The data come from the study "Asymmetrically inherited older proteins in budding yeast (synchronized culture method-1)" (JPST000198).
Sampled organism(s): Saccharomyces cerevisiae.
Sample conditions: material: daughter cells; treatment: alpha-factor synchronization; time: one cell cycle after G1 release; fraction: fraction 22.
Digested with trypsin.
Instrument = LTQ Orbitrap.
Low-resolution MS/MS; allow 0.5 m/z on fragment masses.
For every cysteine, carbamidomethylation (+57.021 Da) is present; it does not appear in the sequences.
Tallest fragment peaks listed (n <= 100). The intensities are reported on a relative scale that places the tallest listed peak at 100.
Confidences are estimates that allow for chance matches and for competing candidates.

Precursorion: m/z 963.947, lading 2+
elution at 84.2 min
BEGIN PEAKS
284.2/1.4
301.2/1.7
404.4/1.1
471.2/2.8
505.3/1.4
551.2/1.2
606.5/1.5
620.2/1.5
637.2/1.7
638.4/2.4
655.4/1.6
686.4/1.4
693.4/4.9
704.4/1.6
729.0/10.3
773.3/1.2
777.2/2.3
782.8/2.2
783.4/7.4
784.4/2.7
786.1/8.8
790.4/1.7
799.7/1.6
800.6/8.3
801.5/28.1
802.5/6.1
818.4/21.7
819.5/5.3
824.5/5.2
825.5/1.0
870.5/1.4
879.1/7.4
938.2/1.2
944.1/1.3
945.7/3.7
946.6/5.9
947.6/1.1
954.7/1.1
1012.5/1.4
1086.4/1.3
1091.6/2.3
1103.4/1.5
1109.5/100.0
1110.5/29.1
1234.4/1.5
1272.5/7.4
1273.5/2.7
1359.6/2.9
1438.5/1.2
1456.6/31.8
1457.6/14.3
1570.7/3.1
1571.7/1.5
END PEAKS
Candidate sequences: {"GLWNPSYPGMMSTTGTAR": "99%"}
PTMs: none
Calculated mass: 1925.8764 Da
Intensity explained: 83%
Bonds covered: 9 of 17
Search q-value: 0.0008
Protein match: Nucleoporin NUP192 (NUP192, P47054)
Residues: 388-405
Observed mass: 1925.879 Da
Stretches of unproven order: G1-L2, P8-M10, S12-T13, T14-R18
Fragment annotation:
ion	m/z
b4	471.2
y5	505.3
b5-NH3	551.2
b6-NH3	638.4
y7	693.4
y14++	729.0
y15++	786.1
b7-NH3	801.5
b7-NH3 13C	802.5
b7	818.4
b7 13C	819.5
y8	824.5
y8 13C	825.5
y16++	879.1
y11-H2O	1091.6
y11	1109.5
y11 13C	1110.5
y12	1272.5
y12 13C	1273.5
y13	1359.6
y14	1456.6
y14 13C	1457.6
y15	1570.7
y15 13C	1571.7